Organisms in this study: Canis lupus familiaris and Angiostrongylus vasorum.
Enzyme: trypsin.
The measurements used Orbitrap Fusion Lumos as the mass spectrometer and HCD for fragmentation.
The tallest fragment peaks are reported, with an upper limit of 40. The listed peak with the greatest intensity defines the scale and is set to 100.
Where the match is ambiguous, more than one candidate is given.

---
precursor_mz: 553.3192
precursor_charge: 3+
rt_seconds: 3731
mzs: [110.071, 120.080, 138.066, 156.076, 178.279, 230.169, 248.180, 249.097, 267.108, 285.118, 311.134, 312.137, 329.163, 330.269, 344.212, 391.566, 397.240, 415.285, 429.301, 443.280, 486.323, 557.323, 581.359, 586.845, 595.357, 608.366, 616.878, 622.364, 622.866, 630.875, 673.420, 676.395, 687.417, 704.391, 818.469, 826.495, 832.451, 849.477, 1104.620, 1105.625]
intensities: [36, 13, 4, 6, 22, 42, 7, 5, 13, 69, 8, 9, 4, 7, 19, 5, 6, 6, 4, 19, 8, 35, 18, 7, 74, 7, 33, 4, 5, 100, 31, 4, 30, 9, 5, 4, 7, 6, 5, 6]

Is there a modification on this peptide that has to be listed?
Yes. Modification entry: a TMT 6/10/11-plex tag on the N-terminus and a TMT 6/10/11-plex tag on K6.

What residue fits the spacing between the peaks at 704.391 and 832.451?
The observed gap, 128.060, agrees with the residue mass of glutamine (Q), 128.059.

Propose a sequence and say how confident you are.
[TMT6plex]-NVNFQK[TMT6plex]AIHE
Estimated probability: 0.99
Other contenders: none in contention

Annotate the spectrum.
imm H	110.071
imm F	120.080
cleaved tag	230.169
y2-H2O	267.108
y2	285.118
b1	344.212
a2	415.285
int K[TMT6plex]A	429.301
b2	443.280
int QK[TMT6plex]	486.323
b3	557.323
b6-NH3++	586.845
b6++	595.357
b7-NH3++	622.364
b7-NH3++ 13C	622.866
b7++	630.875
a4	676.395
b8++	687.417
b4	704.391
y5	826.495
b5	832.451

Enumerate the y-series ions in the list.
y2 and y5.